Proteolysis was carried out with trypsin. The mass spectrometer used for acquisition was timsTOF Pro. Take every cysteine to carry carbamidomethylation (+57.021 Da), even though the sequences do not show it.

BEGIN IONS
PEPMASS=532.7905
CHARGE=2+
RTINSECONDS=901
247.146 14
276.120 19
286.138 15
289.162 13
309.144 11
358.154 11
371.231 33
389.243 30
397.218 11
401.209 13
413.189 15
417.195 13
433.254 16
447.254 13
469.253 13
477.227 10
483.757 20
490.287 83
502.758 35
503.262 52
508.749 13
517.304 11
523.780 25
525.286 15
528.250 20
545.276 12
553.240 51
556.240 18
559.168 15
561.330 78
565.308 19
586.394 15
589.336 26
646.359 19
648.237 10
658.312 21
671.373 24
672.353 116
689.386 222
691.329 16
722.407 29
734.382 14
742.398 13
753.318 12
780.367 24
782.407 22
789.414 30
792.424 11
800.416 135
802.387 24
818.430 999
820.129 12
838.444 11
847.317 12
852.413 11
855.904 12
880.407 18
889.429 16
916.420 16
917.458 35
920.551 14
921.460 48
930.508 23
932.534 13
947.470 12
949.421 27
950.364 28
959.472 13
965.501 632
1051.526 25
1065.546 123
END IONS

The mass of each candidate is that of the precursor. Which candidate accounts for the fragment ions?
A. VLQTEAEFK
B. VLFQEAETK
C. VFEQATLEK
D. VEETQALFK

Choice C, VFEQATLEK. Ion matches (b and y): 2 for A, 2 for B, 8 for C and 3 for D.

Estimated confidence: 99%
Annotation:
y(7): 818.430
y(8): 965.501
y(6): 689.386
y(7)-18: 800.416
y(6)-17: 672.353
y(4): 490.287
y(5): 561.330
y(3)-18: 371.231
b(7): 789.414
y(3): 389.243
parent-18^2: 523.780
y(6)-18: 671.373
b(2): 247.146
y(7)-17^2: 401.209